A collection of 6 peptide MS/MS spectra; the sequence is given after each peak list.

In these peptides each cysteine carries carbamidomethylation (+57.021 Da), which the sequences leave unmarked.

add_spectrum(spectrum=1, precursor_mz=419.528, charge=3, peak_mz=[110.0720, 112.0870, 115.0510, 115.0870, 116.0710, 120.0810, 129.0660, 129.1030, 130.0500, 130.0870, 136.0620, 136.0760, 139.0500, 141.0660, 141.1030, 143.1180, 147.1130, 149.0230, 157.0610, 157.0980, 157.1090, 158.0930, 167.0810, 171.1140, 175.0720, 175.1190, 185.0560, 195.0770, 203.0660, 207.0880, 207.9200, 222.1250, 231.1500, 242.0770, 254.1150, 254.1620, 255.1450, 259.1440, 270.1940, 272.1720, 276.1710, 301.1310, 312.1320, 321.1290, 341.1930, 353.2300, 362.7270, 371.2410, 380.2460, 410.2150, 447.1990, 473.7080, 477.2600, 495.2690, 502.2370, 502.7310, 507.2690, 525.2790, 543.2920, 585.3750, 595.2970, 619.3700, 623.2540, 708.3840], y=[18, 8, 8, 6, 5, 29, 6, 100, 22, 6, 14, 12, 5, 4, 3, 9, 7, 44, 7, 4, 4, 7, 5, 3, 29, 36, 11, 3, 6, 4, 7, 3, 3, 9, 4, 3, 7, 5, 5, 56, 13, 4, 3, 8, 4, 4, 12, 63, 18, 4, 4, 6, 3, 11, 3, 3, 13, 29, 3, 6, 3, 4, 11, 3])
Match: DSGVFKPSS[+79.9663]PR
Assignment confidence: 0.90
Not ruled out: DSGVFKPS[+79.9663]SPR (prob. 0.05)
PTMs: phosphorylation on S9
Chemical formula: C51H82N15O20P
Theoretical neutral mass: 1255.5598 Da
Explained intensity: 33%
Source protein: Brl1/Brr6 domain-containing protein (NCU09204, Q1K6D7)
Measured neutral mass: 1255.562 Da
Residues the ladder does not order: D1-S2, G3-K6, P7-S9
Labelled peaks, assuming the first: 112.0870 imm(R-NH3), 120.0810 imm(F), 157.1090 y1-H2O, 158.0930 y1-NH3, 175.0720 a2, 175.1190 y1, 185.0560 b2-H2O, 203.0660 b2, 242.0770 b3-H2O, 254.1620 y2-H2O, 255.1450 y2-NH3, 272.1720 y2, 312.1320 y5++, 341.1930 y3-H3PO4, 525.2790 y5-H3PO4, 623.2540 y5

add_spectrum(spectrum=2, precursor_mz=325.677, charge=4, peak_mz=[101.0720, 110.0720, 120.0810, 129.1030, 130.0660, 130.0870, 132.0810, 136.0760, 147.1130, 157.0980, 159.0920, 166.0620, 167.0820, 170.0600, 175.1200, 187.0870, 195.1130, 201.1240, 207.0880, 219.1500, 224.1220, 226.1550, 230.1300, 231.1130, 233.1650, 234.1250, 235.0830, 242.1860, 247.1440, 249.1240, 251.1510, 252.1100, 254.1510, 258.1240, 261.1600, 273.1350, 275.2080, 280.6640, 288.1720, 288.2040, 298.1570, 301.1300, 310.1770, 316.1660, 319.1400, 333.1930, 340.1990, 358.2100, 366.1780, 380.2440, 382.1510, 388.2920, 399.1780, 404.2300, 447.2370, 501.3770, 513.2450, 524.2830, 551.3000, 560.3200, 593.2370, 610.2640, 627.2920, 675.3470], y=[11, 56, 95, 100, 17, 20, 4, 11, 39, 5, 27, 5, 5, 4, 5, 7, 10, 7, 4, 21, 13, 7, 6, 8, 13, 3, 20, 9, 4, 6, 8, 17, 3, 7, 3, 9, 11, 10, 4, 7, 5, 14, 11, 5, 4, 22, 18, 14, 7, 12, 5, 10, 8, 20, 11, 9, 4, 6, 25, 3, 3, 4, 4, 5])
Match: LNHFLDLHYK
Assignment confidence: 0.99
PTMs: none
Chemical formula: C62H90N16O15
Theoretical neutral mass: 1298.6772 Da
Explained intensity: 46%
Source protein: Bifunctional lycopene cyclase/phytoene synthase (al-2, P37295)
Measured neutral mass: 1298.679 Da
Residues the ladder does not order: L1-L5
Labelled peaks: 110.0720 imm(H), 120.0810 imm(F), 129.1030 y1-H2O, 130.0870 y1-NH3, 136.0760 imm(Y), 147.1130 y1, 224.1220 y3++, 280.6640 y4++, 310.1770 y2, 366.1780 internal-DLH, 399.1780 internal-NHF, 447.2370 y3, 513.2450 internal-HFLD, 560.3200 y4, 675.3470 y5

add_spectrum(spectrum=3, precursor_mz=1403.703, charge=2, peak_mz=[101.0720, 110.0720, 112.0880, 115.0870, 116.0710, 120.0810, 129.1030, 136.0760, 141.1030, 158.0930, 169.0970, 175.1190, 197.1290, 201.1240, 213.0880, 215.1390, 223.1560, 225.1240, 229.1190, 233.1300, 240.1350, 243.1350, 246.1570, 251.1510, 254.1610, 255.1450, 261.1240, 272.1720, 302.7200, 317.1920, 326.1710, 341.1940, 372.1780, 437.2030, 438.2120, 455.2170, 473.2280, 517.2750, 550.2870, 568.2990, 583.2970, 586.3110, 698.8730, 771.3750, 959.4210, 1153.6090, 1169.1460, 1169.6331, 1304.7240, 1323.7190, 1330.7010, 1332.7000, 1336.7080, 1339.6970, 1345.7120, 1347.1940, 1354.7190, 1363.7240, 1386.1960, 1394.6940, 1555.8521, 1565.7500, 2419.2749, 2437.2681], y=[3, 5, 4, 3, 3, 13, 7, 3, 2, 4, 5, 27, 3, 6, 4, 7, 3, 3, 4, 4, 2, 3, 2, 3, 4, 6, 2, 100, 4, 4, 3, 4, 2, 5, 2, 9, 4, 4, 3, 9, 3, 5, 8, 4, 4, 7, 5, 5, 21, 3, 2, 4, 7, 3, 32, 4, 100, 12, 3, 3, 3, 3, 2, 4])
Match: EIETLIQSLVGESRPVSVSTGANS[+79.9663]PR
Assignment confidence: 0.90
PTMs: phosphorylation on S24
Chemical formula: C115H197N34O45P
Theoretical neutral mass: 2805.3910 Da
Explained intensity: 64%
Source protein: Cytoplasmic dynein 1 intermediate chain 2 (ro-6, Q7S2K7)
Measured neutral mass: 2805.391 Da
Residues the ladder does not order: E1-I2, I6-R14, P15-S24
Labelled peaks: 101.0720 imm(Q), 112.0880 imm(R-NH3), 158.0930 y1-NH3, 175.1190 y1, 197.1290 internal-PV, 201.1240 internal-SL, 215.1390 a2, 225.1240 b2-H2O, 243.1350 b2, 254.1610 y2-H2O, 255.1450 y2-NH3, 272.1720 y2, 341.1940 y3-H3PO4, 372.1780 b3, 455.2170 b4-H2O, 473.2280 b4, 568.2990 b5-H2O, 583.2970 y6-H3PO4, 586.3110 b5, 698.8730 y14-H3PO4++, 771.3750 y8-H3PO4, 1153.6090 y12-H3PO4, 1169.1460 y23-H3PO4++, 1354.7190 precursor-H3PO4++, 1394.6940 precursor-H2O++, 1555.8521 b14, 2437.2681 b24-H3PO4

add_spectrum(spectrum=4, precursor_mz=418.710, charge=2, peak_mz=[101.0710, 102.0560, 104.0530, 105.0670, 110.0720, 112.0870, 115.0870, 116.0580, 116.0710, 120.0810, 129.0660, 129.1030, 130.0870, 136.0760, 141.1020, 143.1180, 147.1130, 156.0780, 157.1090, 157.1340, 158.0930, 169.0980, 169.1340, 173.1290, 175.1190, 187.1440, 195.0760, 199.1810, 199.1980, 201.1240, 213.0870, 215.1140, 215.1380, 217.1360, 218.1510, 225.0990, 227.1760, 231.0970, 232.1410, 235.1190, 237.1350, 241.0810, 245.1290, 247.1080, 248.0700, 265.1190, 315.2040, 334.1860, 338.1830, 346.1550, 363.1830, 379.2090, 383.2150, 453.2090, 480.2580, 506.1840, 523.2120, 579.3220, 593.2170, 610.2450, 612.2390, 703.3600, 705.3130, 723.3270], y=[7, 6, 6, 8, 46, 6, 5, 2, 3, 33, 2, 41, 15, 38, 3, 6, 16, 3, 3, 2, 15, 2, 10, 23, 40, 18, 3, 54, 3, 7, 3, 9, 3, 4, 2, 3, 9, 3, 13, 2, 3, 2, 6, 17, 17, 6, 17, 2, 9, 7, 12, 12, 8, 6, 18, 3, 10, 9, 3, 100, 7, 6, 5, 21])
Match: LLSCMGR
Assignment confidence: 0.99
PTMs: only the fixed ones
Chemical formula: C33H61N11O10S2
Theoretical neutral mass: 835.4044 Da
Explained intensity: 41%
Source protein: DNA-directed RNA polymerase subunit (NCU01638, F5HFM2)
Measured neutral mass: 835.405 Da
Residues the ladder does not order: none
Labelled peaks: 104.0530 imm(M), 112.0870 imm(R-NH3), 157.1090 y1-H2O, 158.0930 y1-NH3, 175.1190 y1, 199.1810 a2, 215.1140 y2-NH3, 227.1760 b2, 232.1410 y2, 346.1550 y3-NH3, 363.1830 y3, 506.1840 y4-NH3, 523.2120 y4, 593.2170 y5-NH3, 610.2450 y5, 705.3130 y6-H2O, 723.3270 y6

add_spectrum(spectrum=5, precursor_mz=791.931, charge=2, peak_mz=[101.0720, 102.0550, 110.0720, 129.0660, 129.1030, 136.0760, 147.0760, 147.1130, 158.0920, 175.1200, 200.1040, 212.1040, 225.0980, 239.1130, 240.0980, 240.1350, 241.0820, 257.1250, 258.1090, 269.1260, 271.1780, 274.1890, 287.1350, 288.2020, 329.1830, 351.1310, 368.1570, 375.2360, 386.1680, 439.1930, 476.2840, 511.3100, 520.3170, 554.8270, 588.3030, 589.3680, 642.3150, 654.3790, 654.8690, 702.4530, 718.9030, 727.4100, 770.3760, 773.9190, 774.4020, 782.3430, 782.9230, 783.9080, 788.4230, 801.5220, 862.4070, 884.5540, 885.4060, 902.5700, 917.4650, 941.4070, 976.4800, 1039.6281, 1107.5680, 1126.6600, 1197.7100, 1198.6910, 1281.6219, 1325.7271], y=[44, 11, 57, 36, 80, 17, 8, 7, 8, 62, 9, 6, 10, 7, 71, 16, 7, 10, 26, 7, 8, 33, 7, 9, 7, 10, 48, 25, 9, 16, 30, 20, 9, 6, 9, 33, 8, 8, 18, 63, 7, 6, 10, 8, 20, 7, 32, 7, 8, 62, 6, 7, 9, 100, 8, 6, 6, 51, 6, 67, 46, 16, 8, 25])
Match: EQQASHTVLLTSLR
Assignment confidence: 0.99
PTMs: none
Chemical formula: C67H115N21O23
Theoretical neutral mass: 1581.8475 Da
Explained intensity: 70%
Source protein: Protein phosphatase PP2A regulatory subunit A (NCU00488, A7UVV2)
Measured neutral mass: 1581.847 Da
Residues the ladder does not order: none
Labelled peaks: 101.0720 imm(Q), 102.0550 a1, 110.0720 imm(H), 158.0920 y1-NH3, 175.1200 y1, 200.1040 internal-QA, 225.0980 internal-SH, 239.1130 internal-HT, 240.0980 b2-H2O, 241.0820 b2-NH3, 257.1250 internal-QQ, 258.1090 b2, 269.1260 internal-QAS-H2O, 271.1780 y2-NH3, 287.1350 internal-QAS, 288.2020 y2, 368.1570 b3-H2O, 375.2360 y3, 386.1680 b3, 439.1930 b4-H2O, 476.2840 y4, 511.3100 y9-H2O++, 520.3170 y9++, 554.8270 y10-H2O++, 589.3680 y5, 654.3790 y12-H2O++, 654.8690 y12-NH3++, 702.4530 y6, 718.9030 y13-NH3++, 727.4100 y13++, 782.3430 b7, 782.9230 precursor-H2O++, 801.5220 y7, 884.5540 y8-H2O, 902.5700 y8, 976.4800 b9-H2O, 1039.6281 y9, 1126.6600 y10

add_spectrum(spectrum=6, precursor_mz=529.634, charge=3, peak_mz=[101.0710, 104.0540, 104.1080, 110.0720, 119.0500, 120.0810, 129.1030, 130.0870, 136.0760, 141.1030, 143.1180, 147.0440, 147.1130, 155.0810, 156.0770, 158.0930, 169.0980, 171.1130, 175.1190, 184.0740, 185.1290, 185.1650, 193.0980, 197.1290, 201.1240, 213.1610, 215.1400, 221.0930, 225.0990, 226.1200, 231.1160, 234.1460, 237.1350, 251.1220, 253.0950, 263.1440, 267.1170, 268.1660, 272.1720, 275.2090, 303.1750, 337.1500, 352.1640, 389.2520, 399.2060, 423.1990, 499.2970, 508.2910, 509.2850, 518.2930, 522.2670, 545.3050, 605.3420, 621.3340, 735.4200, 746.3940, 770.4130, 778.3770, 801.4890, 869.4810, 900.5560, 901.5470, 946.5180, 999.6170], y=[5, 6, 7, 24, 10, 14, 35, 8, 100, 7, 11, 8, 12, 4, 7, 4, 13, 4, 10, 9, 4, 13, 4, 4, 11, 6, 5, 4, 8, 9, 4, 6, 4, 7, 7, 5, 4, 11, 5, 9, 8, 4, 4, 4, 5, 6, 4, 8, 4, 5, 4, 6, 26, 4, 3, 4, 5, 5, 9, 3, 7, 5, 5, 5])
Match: KLSQQAGGVLPGLYR
Assignment confidence: 0.90
PTMs: none
Chemical formula: C71H119N21O20
Theoretical neutral mass: 1585.8940 Da
Explained intensity: 32%
Source protein: Mitochondrial carnitine/acylcarnitine carrier protein (NCU02269, Q7S597)
Measured neutral mass: 1585.880 Da
Residues the ladder does not order: K1-G8, G12-Y14
Labelled peaks: 101.0710 imm(Q), 136.0760 imm(Y), 158.0930 y1-NH3, 175.1190 y1, 268.1660 internal-LPG, 303.1750 y5++, 508.2910 y4, 605.3420 y5, 621.3340 y12-NH3++, 770.4130 b8, 869.4810 b9

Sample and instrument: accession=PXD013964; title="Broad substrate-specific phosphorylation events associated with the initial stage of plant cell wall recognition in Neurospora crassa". The sample originates from Neurospora crassa. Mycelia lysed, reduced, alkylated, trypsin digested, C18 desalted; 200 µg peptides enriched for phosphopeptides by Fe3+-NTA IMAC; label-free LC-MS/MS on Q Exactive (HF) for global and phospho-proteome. The peptides result from digestion with trypsin.